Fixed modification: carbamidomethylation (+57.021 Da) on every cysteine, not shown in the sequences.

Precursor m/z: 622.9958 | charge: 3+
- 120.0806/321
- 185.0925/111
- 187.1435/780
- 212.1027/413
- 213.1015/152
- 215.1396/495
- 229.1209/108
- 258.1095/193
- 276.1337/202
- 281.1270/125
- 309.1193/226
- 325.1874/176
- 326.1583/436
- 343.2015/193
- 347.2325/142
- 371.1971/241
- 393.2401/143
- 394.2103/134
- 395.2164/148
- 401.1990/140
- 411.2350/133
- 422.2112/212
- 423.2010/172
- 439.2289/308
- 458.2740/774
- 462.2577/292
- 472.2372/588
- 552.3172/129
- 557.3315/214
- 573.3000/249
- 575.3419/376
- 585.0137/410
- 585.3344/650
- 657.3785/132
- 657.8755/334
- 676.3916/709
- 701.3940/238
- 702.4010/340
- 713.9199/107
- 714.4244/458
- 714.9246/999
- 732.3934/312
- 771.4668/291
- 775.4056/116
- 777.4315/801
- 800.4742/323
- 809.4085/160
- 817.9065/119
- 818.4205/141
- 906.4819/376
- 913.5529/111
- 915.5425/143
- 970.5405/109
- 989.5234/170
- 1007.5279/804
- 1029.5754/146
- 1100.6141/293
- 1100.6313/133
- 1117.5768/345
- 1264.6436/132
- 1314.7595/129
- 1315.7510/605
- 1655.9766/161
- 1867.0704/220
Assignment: TLQEIFQTETTIDSIK
Confidence: high
Monoisotopic mass: 1865.9622 Da; Precursor error: +1.8 ppm; Matched intensity: 46%; Bonds covered: 12 of 15; Order not shown by the fragments: T1-L2, S14-K16
Peaks accounted for: 120.0806 is imm(F), 187.1435 is a2+, 215.1396 is b2+, 229.1209 is internal-ID, 258.1095 is internal-QE, 276.1337 is internal-FQ, 325.1874 is b3-H2O+, 343.2015 is b3+, 347.2325 is y3+, 371.1971 is internal-LQE, 462.2577 is y4+, 472.2372 is b4+, 557.3315 is y5-H2O+, 575.3419 is y5+, 585.3344 is b5+, 676.3916 is y6+, 732.3934 is b6+, 777.4315 is y7+, 818.4205 is y14-NH3++, 906.4819 is y8+, 989.5234 is y9-H2O+, 1007.5279 is y9+, 1117.5768 is y10-H2O+, 1264.6436 is y11-H2O+

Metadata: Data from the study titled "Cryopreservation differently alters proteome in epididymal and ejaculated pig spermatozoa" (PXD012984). In terms of species, the sample is from Sus scrofa domesticus. The study compares the proteome of fresh and frozen-thawed boar spermatozoa taken from the cauda epididymis and from the ejaculate of the same boars, which differ in how well they survive freezing. Four sperm sources (fresh and frozen-thawed, epididymal and ejaculated) were quantified by SWATH with three technical replicates each. Experimental condition: material: spermatozoa. Digestion protease: trypsin. Data acquired on TripleTOF 5600.